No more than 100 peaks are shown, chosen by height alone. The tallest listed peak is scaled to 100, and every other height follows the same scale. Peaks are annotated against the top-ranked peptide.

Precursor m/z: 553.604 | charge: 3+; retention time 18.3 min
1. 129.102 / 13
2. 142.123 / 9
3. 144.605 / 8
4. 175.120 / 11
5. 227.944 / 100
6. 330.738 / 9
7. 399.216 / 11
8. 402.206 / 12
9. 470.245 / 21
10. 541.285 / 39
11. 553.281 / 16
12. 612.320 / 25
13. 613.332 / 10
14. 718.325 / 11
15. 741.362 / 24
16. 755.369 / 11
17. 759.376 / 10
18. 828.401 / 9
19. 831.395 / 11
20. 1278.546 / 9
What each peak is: y1+ (175.120), y3+ (399.216), y4+ (470.245), y5+ (541.285), y6+ (612.320), b6+ (718.325), y7+ (741.362), y8+ (828.401), b7+ (831.395)
Proposed peptides:
1) IM[Oxidation]ERDGLSEAAAHSR (confidence 99%)
Modifications: oxidation on M2; Chemical formula: C66H111N23O25S; Monoisotopic mass: 1657.7842 Da; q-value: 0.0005

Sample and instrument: Species in the dataset: Mus musculus and Heterocephalus glaber. Conditions of this sample: extract: in-gel tryptic digest. Proteolysis: trypsin. Setup: Orbitrap Exploris 480, HCD.